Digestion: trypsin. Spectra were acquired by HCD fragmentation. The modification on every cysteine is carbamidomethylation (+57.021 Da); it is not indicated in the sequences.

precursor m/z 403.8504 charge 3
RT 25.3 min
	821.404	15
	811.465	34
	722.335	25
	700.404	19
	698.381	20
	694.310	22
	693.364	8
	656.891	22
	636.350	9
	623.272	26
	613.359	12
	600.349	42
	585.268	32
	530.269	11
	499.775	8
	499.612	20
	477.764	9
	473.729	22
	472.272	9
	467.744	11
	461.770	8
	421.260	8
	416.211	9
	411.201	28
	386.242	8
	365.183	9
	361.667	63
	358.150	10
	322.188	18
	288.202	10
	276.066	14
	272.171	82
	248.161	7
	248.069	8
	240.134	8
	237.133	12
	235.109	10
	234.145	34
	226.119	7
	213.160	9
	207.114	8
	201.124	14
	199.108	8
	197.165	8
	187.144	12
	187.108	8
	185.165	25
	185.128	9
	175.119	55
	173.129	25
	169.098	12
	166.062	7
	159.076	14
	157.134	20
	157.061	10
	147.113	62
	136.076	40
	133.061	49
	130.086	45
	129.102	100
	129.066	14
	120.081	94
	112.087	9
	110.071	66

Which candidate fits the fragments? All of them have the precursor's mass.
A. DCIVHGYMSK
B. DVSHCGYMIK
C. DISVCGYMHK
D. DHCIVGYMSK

Result: A, DCIVHGYMSK. Matches (b and y ions) = 10 for A, 1 for B, 1 for C and 4 for D.

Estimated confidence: 0.99
Fragment matches: y1-H2O = 129.102 | imm. H = 110.071 | y6^2 = 361.667 | y1 = 147.113 | y1-NH3 = 130.086 | imm. Y = 136.076 | y2 = 234.145 | y5 = 585.268 | y7^2 = 411.201 | y6 = 722.335 | y7 = 821.404 | b2 = 276.066 | y8^2 = 467.744 | int HGY = 358.150 | y3 = 365.183 | a2 = 248.069